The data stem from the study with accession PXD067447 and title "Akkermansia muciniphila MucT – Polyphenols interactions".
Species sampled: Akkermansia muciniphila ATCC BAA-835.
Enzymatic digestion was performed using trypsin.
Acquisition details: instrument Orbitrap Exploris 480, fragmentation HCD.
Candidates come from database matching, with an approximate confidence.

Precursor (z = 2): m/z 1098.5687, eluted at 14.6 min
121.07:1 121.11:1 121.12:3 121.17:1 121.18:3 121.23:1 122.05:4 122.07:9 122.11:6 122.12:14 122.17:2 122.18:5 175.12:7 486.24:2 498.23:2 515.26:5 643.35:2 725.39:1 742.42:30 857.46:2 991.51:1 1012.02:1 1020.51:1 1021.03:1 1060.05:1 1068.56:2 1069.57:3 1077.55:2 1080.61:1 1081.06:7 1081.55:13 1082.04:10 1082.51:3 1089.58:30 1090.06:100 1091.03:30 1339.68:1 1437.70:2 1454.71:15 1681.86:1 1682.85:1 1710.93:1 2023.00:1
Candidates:
  QSGGRGQYGHVVIDVKPNER 0.90
Modifications: none | Elemental formula: C93H150N32O30 | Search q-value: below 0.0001 | Species: Akkermansia muciniphila
Annotation:
mz,ion
175.12,y1
486.24,b5
498.23,y4-NH3
515.26,y4
643.35,y5
725.39,y6-NH3
742.42,y6
1090.06,p-NH3 2+
1339.68,b13
1454.71,b14
1681.86,b16